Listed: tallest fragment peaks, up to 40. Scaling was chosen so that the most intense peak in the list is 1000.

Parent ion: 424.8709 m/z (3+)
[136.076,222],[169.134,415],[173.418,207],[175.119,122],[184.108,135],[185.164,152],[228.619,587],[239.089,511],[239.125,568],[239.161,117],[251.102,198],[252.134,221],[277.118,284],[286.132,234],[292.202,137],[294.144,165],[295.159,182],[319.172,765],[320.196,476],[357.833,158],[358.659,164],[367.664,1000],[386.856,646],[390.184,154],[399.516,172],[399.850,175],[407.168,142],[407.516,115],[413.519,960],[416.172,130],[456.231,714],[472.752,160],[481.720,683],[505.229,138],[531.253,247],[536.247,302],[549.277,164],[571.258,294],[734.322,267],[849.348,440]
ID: NPVLDYDHGSR, 99%
Calculated monoisotopic mass: 1271.5895 Da | Precursor mass error: +1.1 ppm | Intensity explained: 53% | Source protein: Matrin-3 (MATR3, P43243) | Neutral mass: 1271.591 Da | Order taken from the database: G9-S10
Peaks accounted for:
  175.119 y1
  319.172 y3
  456.231 y4
  228.619 y4++
  571.258 y5
  286.132 y5++
  734.322 y6
  367.664 y6++
  849.348 y7
  481.720 y8++
  531.253 y9++
  386.856 y10+++
  358.659 y6-H2O++
  416.172 y7-H2O++
  294.144 b3-NH3
  184.108 a2
  136.076 immonium Y

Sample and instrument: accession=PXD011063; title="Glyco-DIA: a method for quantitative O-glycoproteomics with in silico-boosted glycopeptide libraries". The sample originates from Homo sapiens. Conditions of this sample: material: serum; depletion: top 12 abundant proteins depleted; extract: Jacalin lectin enrichment (T/Tn glycopeptides), high-pH fractionated. Cleaved with trypsin. Instrument used: Orbitrap Fusion. Fragmentation used: HCD.